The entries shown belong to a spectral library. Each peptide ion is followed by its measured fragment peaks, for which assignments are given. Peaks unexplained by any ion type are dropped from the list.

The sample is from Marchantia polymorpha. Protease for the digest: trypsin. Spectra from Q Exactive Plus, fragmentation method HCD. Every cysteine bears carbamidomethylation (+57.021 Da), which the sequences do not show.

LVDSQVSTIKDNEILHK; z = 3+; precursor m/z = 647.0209
101.071	18	imm(Q)
102.055	5	imm(E)
110.071	30	imm(H)
129.102	21	y_1-H2O
130.086	12	y_1-NH3
147.113	16	y_1
185.164	100	a_2
213.159	27	b_2
244.094	5	int NE
251.149	6	int LH
266.160	11	y_2-H2O
284.173	12	y_2
331.124	7	int DSQ
397.255	9	y_3
430.194	10	int VDSQ
649.356	9	y_11++
753.423	6	y_6
754.410	10	y_13-NH3++
806.434	11	y_14++
854.941	18	y_15-H2O++
855.428	12	y_15-NH3++
863.948	93	y_15++
913.476	17	y_16++
996.550	16	y_8
1210.669	11	y_10
1297.692	8	y_11
Chance of being right: 0.99

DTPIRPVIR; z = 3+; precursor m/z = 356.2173
112.087	3	imm(R-NH3)
158.092	4	y_1-NH3
175.119	23	y_1
183.149	12	int PI-CO
189.087	29	a_2
211.146	3	int PI
217.081	7	b_2
284.192	23	y_7+++
288.203	4	y_2
320.716	7	y_5++
377.257	32	y_6++
387.270	2	y_3
417.271	9	y_7-NH3++
425.784	100	y_7++
484.324	11	y_4
563.363	3	int PIRPV
623.397	4	y_5-NH3
676.445	3	int PIRPVI
736.478	4	y_6-NH3
Chance of being right: 0.99

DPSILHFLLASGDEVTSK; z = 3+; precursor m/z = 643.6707
102.055	18	imm(E)
110.071	20	imm(H)
120.081	82	imm(F)
129.102	16	y_1-H2O
147.113	17	y_1
157.133	13	int LA-CO
173.128	18	int SI-CO
185.092	46	a_2
185.127	15	int LA
201.122	17	int SI
213.087	31	b_2
234.144	21	y_2
251.149	14	int LH
260.085	12	int SGD
282.108	24	b_3-H2O
335.192	51	y_3
389.130	12	int SGDE
395.191	10	b_4-H2O
398.216	11	int LHF
405.709	26	b_7++
434.260	11	y_4
462.252	29	b_8++
518.796	17	b_9++
545.294	14	y_5-H2O
548.317	9	int PSILH
563.302	22	y_5
663.344	28	b_6
678.322	20	y_6
735.354	42	y_7
810.413	57	b_7
822.380	100	y_8
858.960	17	y_16++
875.400	18	y_9-H2O
893.418	82	y_9
923.494	54	b_8
1006.495	27	y_10
1036.571	23	b_9
Chance of being right: 0.99

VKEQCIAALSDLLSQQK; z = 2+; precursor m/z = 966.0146
101.071	16	imm(Q)
129.102	100	y_1-H2O
130.086	14	y_1-NH3
147.113	31	y_1
201.124	12	int LS
216.099	11	int SQ
228.171	20	b_2
257.161	11	y_2-H2O
258.145	22	y_2-NH3
275.171	13	y_2
357.214	19	b_3
386.204	12	y_3-NH3
490.260	39	y_4
603.350	14	y_5
716.432	26	y_6
758.390	23	b_6
829.427	26	b_7
900.457	17	b_8
916.485	15	y_16++
918.473	36	y_8
957.017	11	precursor-H2O++
957.503	31	precursor-NH3++
1013.541	16	b_9
1031.573	32	y_9
1102.611	47	y_10
1173.639	68	y_11
1215.609	19	b_11
1286.725	11	y_12
1446.765	17	y_13
1447.775	17	y_13 13C
1703.872	19	y_15
Chance of being right: 0.99

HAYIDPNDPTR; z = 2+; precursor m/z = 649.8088
110.071	67	imm(H)
112.086	1	imm(R-NH3)
136.075	10	imm(Y)
175.118	13	y_1
181.108	34	a_2
207.112	3	int AY-CO
209.102	100	b_2
235.107	2	int AY
259.140	1	y_2-NH3
276.164	5	y_2
327.129	4	int DPN
354.155	26	b_3-H2O
355.204	1	y_3-H2O
356.192	4	y_3-NH3
372.165	20	b_3
373.217	72	y_3
442.157	1	int DPND
457.253	5	a_4
485.252	9	b_4
582.265	4	b_5-H2O
600.275	27	b_5
640.802	13	precursor-H2O++
681.328	2	y_6-H2O
682.310	3	y_6-NH3
699.339	82	y_6
814.368	13	y_7
908.383	3	b_8-H2O
926.397	10	b_8
927.450	19	y_8
1090.511	52	y_9
1161.552	25	y_10
Chance of being right: 0.99

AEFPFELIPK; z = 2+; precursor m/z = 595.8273
102.055	13	imm(E)
120.080	100	imm(F)
129.102	9	y_1-H2O
130.086	2	y_1-NH3
147.112	8	y_1
173.091	51	a_2
201.086	89	b_2
215.138	3	int EL-CO
217.132	18	int FP-CO
226.154	8	y_2-H2O
243.133	2	int EL
244.164	51	y_2
245.127	12	int FP
249.122	2	int EF-CO
277.117	4	int EF
348.153	3	b_3
357.248	7	y_3
374.169	22	int EFP
390.200	4	int FEL
422.250	73	y_7++
470.329	3	y_4
487.253	51	int PFEL
495.784	24	y_8++
503.285	3	int FELI
521.239	3	int EFPF
599.378	7	y_5
600.336	30	int PFELI
746.440	22	y_6
843.493	51	y_7
990.559	16	y_8
Chance of being right: 0.99